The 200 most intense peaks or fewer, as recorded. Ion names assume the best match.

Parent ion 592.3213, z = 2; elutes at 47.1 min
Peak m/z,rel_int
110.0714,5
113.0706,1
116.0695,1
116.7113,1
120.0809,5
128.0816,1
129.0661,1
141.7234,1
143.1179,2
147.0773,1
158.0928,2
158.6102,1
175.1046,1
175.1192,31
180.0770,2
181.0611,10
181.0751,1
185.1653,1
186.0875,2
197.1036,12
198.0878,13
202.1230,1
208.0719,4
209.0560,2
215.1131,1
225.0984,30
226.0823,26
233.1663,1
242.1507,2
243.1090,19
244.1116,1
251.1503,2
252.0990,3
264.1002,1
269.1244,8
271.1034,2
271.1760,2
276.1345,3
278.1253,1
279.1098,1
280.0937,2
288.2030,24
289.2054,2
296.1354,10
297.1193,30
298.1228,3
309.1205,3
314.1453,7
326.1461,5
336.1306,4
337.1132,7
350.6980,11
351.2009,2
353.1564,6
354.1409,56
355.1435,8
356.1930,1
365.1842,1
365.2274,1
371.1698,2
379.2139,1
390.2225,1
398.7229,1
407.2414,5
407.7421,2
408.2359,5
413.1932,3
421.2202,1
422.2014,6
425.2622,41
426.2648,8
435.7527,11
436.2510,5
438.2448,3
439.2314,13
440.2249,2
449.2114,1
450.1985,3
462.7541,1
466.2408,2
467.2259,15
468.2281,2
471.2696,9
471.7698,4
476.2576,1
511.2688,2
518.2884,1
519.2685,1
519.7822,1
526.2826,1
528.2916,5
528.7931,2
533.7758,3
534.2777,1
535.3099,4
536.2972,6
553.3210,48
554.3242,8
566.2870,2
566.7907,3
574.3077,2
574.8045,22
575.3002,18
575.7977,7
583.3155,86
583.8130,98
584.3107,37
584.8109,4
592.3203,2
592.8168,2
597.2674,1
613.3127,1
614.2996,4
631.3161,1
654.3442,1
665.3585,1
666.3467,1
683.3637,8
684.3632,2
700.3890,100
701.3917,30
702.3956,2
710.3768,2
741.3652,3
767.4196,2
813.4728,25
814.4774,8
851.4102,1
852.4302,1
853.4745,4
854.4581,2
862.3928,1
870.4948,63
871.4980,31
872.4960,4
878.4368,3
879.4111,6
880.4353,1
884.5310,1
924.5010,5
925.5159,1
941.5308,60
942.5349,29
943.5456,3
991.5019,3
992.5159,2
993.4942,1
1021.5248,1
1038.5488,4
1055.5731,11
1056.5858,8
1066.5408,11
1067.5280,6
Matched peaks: y5 (700.3890) | precursor-17(2+) (583.8130) | precursor-18(2+) (583.3155) | y7 (870.4948) | y8 (941.5308) | b4-17 (354.1409) | y4 (553.3210) | y3 (425.2622) | precursor-17(2+) M+1 (584.3107) | y1 (175.1192) | y7 M+1 (871.4980) | y5 M+1 (701.3917) | b3-17 (297.1193) | b2-18 (225.0984) | y8 M+1 (942.5349) | b2-17 (226.0823) | y6 (813.4728) | y2 (288.2030) | b2 (243.1090) | b5-17 (467.2259) | y7(2+) (435.7527) | y9 (1055.5731) | y5(2+) (350.6980) | b3-18 (296.1354) | y8(2+) (471.2696) | y5-17 (683.3637) | y4 M+1 (554.3242) | y6 M+1 (814.4774) | y3 M+1 (426.2648) | b4-17 M+1 (355.1435) | y9 M+1 (1056.5858) | b3 (314.1453) | b4-18 (353.1564) | y4-17 (536.2972) | b8-17 (879.4111) | y6(2+) (407.2414) | y7(2+) M+1 (436.2510) | y3-17 (408.2359) | imm. H (110.0714) | y8-17 (924.5010) | y9(2+) (528.2916) | imm. F (120.0809) | b6-17 (614.2996) | y8(2+) M+1 (471.7698) | y9-17 (1038.5488) | y7-17 (853.4745) | precursor-17(2+) M+2 (584.8109) | y7 M+2 (872.4960) | y4-18 (535.3099) | b9-18 (991.5019) | int FQH (413.1932) | int FQ (276.1345) | b3-17 M+1 (298.1228) | y8 M+2 (943.5456) | b7-18 (741.3652) | y9(2+) M+1 (528.7931) | int NA (186.0875) | precursor(2+) (592.3203) | b4 (371.1698) | b5-17 M+1 (468.2281) | y2-17 (271.1760) | int HL (251.1503) | b5-18 (466.2408) | y5(2+) M+1 (351.2009) | y2 M+1 (289.2054) | y5-17 M+1 (684.3632) | y6(2+) M+1 (407.7421) | y5 M+2 (702.3956) | int AGL (242.1507) | precursor(2+) M+1 (592.8168) | y1-17 (158.0928) | b6-18 (613.3127) | y9-17(2+) (519.7822) | b2 M+1 (244.1116) | b6 (631.3161) | int AG (129.0661) | int NAGL (356.1930) | a2 (215.1131) | y6-17(2+) (398.7229) | y8-17(2+) (462.7541)
Ranking:
#1 QNAGLFQHLR - firm, 99%
Monoisotopic mass: 1182.6258 Da
Error: +1.9 ppm
Precursor neutral mass: 1182.628 Da

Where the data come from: Biological source: Homo sapiens. Fragmentation type: HCD.